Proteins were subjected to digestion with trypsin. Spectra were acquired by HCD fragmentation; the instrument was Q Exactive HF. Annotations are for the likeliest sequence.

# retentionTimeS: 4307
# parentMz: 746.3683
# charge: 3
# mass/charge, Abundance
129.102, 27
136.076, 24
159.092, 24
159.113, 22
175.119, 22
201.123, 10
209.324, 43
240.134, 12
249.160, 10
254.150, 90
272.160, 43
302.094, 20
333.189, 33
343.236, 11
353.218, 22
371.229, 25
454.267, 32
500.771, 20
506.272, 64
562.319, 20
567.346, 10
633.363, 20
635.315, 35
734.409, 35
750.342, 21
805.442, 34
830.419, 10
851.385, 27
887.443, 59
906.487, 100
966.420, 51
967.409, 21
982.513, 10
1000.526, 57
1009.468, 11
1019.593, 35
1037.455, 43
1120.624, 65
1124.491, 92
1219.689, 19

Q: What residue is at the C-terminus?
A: R, arginine.

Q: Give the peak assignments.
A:
* 175.12 = y1
* 506.27 = y4
* 635.32 = y5
* 750.34 = y6
* 851.39 = y7
* 966.42 = y8
* 1037.46 = y9
* 1124.49 = y10
* 830.42 = b8
* 887.44 = b9
* 1000.53 = b10
* 500.77 = b10 2+
* 982.51 = b10-H2O
* 159.11 = a2
* 201.12 = internal IS
* 254.15 = internal GTI-H2O
* 272.16 = internal GTI
* 371.23 = internal GIIS
* 136.08 = imm Y

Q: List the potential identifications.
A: SVDKEGTIGIISADTDEPYAR [very high, 99%]

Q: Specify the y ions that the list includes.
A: y1, y4, y5, y6, y7, y8, y9 and y10.

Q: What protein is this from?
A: Reductase (BSQ49_09130, A0A3S6QQG4, Liquorilactobacillus hordei), residues 28 to 48.

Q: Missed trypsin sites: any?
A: 1, on the C-terminal side of K4.

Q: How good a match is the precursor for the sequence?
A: Calculated m/z: 746.3693; error: -1.3 ppm.